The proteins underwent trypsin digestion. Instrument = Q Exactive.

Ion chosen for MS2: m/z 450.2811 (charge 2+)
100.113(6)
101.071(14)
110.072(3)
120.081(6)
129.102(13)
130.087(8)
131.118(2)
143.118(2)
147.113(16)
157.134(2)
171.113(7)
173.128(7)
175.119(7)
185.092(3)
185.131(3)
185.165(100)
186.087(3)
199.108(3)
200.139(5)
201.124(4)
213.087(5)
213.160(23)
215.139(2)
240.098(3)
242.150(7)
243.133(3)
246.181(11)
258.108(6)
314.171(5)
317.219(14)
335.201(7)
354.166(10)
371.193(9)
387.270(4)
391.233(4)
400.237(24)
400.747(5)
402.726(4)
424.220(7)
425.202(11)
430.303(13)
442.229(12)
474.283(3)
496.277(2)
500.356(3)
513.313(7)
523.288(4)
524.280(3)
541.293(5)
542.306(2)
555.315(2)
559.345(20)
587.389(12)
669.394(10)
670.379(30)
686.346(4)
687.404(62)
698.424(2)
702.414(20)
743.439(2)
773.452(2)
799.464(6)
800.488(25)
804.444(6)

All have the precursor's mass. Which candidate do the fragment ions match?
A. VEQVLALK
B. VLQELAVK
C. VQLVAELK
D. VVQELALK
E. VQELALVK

Option B: VLQELAVK.

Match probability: 0.99
Peak annotations:
101.071 → imm Q
129.102 → y1-H2O
130.087 → y1-NH3
143.118 → internal AV-CO
147.113 → y1
171.113 → internal AV
185.165 → a2
213.160 → b2
215.139 → internal EL-CO
240.098 → internal QE-H2O
242.150 → internal LQ
243.133 → internal EL
246.181 → y2
258.108 → internal QE
314.171 → internal ELA
317.219 → y3
335.201 → y6-H2O++
371.193 → internal LQE
400.747 → y7++
430.303 → y4
442.229 → internal QELA
559.345 → y5
669.394 → y6-H2O
670.379 → y6-NH3
687.404 → y6
800.488 → y7